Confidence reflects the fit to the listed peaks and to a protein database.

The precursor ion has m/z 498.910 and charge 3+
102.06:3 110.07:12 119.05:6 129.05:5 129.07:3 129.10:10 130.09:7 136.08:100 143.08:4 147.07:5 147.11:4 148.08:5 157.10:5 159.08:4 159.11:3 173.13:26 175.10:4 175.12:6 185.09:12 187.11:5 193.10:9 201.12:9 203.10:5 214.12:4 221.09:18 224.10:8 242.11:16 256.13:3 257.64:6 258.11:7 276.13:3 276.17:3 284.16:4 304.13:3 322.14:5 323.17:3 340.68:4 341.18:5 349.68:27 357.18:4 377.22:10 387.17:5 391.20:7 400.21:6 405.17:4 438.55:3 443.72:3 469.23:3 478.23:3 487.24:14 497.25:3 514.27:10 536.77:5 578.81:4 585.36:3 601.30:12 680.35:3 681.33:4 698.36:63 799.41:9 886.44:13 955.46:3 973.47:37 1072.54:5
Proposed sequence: YGTTVSSTPSHTTR
Confidence in the match: secure, 99%
Modified residues: none
Calculated mass: 1493.7110 Da
Source protein: Cyclin-dependent kinase 12 (Cdk12, Q9VP22)
Precursor neutral mass: 1493.708 Da
Fragment ions: 110.07 immonium H, 136.08 immonium Y, 157.10 int(PS-CO), 159.08 int(GT), 159.11 int(VS-CO), 173.13 int(TV-CO), 175.12 y1, 185.09 int(PS), 187.11 int(VS), 193.10 a2, 201.12 int(TV), 203.10 int(TT), 221.09 b2, 257.64 y4 2+, 276.17 y2, 304.13 b3-H2O, 322.14 b3, 340.68 y6-H2O 2+, 349.68 y6 2+, 377.22 y3, 391.20 y7-H2O 2+, 400.21 y7 2+, 405.17 b4-H2O, 443.72 y8 2+, 478.23 y9-H2O 2+, 487.24 y9 2+, 497.25 y4-NH3, 514.27 y4, 536.77 y10 2+, 601.30 y5, 680.35 y6-H2O, 681.33 y6-NH3, 698.36 y6, 799.41 y7, 886.44 y8, 955.46 y9-H2O, 973.47 y9, 1072.54 y10

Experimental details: The material is from Drosophila melanogaster. Digestion: trypsin. Instrument: Q Exactive, HCD.